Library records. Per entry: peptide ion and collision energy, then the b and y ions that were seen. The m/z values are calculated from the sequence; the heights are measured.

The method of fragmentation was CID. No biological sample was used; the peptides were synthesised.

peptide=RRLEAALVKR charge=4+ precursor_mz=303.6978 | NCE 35
101.743 1 y2³⁺
134.766 1 y3³⁺
152.111 1 y2²⁺
157.108 6 b2²⁺
175.119 55 y1
201.645 11 y3²⁺
213.650 1 b3²⁺
219.818 1 y6³⁺
233.142 1 b6³⁺
258.187 5 y4²⁺
270.836 1 b7³⁺
278.172 10 b4²⁺
300.527 1 y8³⁺
303.214 1 y2
303.859 1 b8³⁺
313.690 12 b5²⁺
329.224 8 y6²⁺
346.557 1 b9³⁺
349.209 78 b6²⁺
352.561 8 y9³⁺
393.745 4 y7²⁺
402.282 29 y3
405.751 100 b7²⁺
450.287 2 y8²⁺
455.285 9 b8²⁺
515.366 3 y4
519.333 1 b9²⁺
528.338 1 y9²⁺
555.336 1 b4
586.404 1 y5
626.373 1 b5
697.410 1 b6
810.494 1 b7

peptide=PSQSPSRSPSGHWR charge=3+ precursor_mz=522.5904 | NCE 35
175.119 2 y1
181.103 1 y2²⁺
185.092 6 b2
249.632 1 y3²⁺
278.143 1 y4²⁺
313.151 4 b3
321.659 1 y5²⁺
361.198 1 y2
370.185 4 y6²⁺
370.688 4 b7²⁺
400.183 7 b4
414.204 3 b8²⁺
462.730 3 b9²⁺
491.752 2 y8²⁺
498.257 2 y3
506.246 4 b10²⁺
535.268 2 y9²⁺
555.279 2 y4
583.794 37 y10²⁺
584.267 31 b6
603.286 3 b12²⁺
627.310 78 y11²⁺
642.311 3 y5
691.340 100 y12²⁺
696.326 4 b13²⁺
734.856 57 y13²⁺
826.395 1 y7
827.401 2 b8
1011.485 1 b10
1068.507 1 b11
1069.529 1 y9

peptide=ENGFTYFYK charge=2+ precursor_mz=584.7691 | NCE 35
244.093 3 b2
301.114 1 b3
310.176 20 y2
361.181 1 y5²⁺
434.716 1 y6²⁺
448.183 2 b4
457.245 41 y3
463.226 1 y7²⁺
520.248 2 y8²⁺
549.230 1 b5
620.308 52 y4
712.294 1 b6
721.356 100 y5
859.362 1 b7
868.424 9 y6
925.445 23 y7
1022.425 1 b8
1039.488 1 y8

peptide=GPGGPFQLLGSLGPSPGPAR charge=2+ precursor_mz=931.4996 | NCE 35
269.124 1 b4
343.209 2 y3
366.177 1 b5
400.230 2 y4
497.283 30 y5
498.267 7 y11²⁺
513.246 6 b6
584.315 6 y6
611.351 1 y13²⁺
641.304 8 b7
675.380 1 y14²⁺
681.368 48 y7
738.389 100 y8
754.388 10 b8
797.441 9 y16²⁺
825.952 8 y17²⁺
851.473 33 y9
854.462 6 y18²⁺
867.472 26 b9
902.989 9 y19²⁺
924.494 1 b10
938.505 19 y10
995.527 99 y11
1011.526 5 b11
1108.611 60 y12
1124.610 19 b12
1181.631 11 b13
1221.695 37 y13
1278.684 1 b14
1349.754 13 y14
1365.716 10 b15
1462.769 1 b16
1496.822 1 y15
1519.790 1 b17
1593.875 2 y16
1650.896 1 y17
1687.880 3 b19
1707.918 2 y18

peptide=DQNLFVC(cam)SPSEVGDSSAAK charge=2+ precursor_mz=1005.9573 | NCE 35
289.187 1 y3
358.136 9 b3
376.219 3 y4
432.209 1 y9²⁺
463.251 7 y5
471.220 15 b4
524.251 1 y11²⁺
578.278 2 y6
618.288 14 b5
635.299 31 y7
647.783 1 y13²⁺
697.317 1 y14²⁺
717.357 25 b6
734.368 16 y8
770.851 2 y15²⁺
863.411 6 y9
877.387 19 b7
884.415 9 y17²⁺
948.444 8 y18²⁺
950.443 6 y10
964.419 19 b8
1047.495 64 y11
1061.472 1 b9
1134.527 69 y12
1148.504 2 b10
1277.547 25 b11
1294.558 100 y13
1376.615 17 b12
1393.626 71 y14
1433.637 1 b13
1540.695 35 y15
1548.663 2 b14
1635.696 2 b15
1653.779 3 y16
1722.728 1 b16
1767.822 1 y17
1793.765 2 b17
1864.802 3 b18

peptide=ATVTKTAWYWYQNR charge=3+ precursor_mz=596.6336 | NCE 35
173.092 2 b2
175.119 1 y1
209.114 1 y3²⁺
251.155 1 b5²⁺
272.160 2 b3
289.162 8 y2
290.646 7 y4²⁺
337.198 1 b7²⁺
373.208 3 b4
383.685 35 y5²⁺
417.220 33 y3
430.237 6 b8²⁺
465.217 27 y6²⁺
501.303 4 b5
511.769 36 b9²⁺
558.257 10 y7²⁺
580.284 62 y4
602.351 1 b6
604.809 4 b10²⁺
644.299 2 y9²⁺
673.388 8 b7
686.340 20 b11²⁺
708.346 8 y10²⁺
750.370 15 b12²⁺
758.870 37 y11²⁺
766.363 46 y5
808.404 100 y12²⁺
859.467 21 b8
929.426 5 y6
1022.531 25 b9
1115.506 1 y7
1186.543 1 y8
1208.610 5 b10
1287.591 1 y9
1371.673 1 b11

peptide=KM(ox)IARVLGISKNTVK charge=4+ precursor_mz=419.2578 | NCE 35
147.113 27 y1
174.118 1 y3²⁺
195.114 4 b3²⁺
197.127 2 y5³⁺
206.125 1 b5³⁺
226.138 4 y6³⁺
230.633 1 b4²⁺
231.140 7 y4²⁺
239.148 1 b6³⁺
246.181 9 y2
263.832 3 y7³⁺
276.138 5 b2
295.187 9 y5²⁺
308.684 5 b5²⁺
320.534 4 y9³⁺
333.544 2 b9³⁺
338.703 37 y6²⁺
347.229 23 y3
353.557 4 y10³⁺
362.555 4 b10³⁺
389.222 5 b3
395.245 65 y7²⁺
405.253 22 b11³⁺
405.591 22 y11³⁺
423.756 14 y8²⁺
429.270 16 y12³⁺
443.267 53 b12³⁺
443.271 53 b8²⁺
460.259 5 b4
461.272 100 y4
480.298 33 y9²⁺
499.813 47 b9²⁺
543.329 36 b10²⁺
589.367 40 y5
607.376 40 b11²⁺
607.883 40 y11²⁺
616.360 5 b5
643.401 17 y12²⁺
664.398 24 b12²⁺
676.399 30 y6
715.428 3 b6
764.456 1 b14²⁺
773.461 1 y14²⁺
789.483 1 y7
828.512 2 b7
846.504 5 y8
885.534 2 b8
959.588 1 y9
998.618 1 b9
1085.650 1 b10

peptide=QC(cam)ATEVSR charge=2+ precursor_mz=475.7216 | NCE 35
175.119 14 y1
262.151 24 y2
289.096 2 b2
296.158 2 y5²⁺
331.677 8 y6²⁺
461.181 18 b4
490.262 4 y4
590.224 2 b5
591.310 5 y5
662.347 2 y6
689.292 100 b6
776.324 4 b7
822.377 1 y7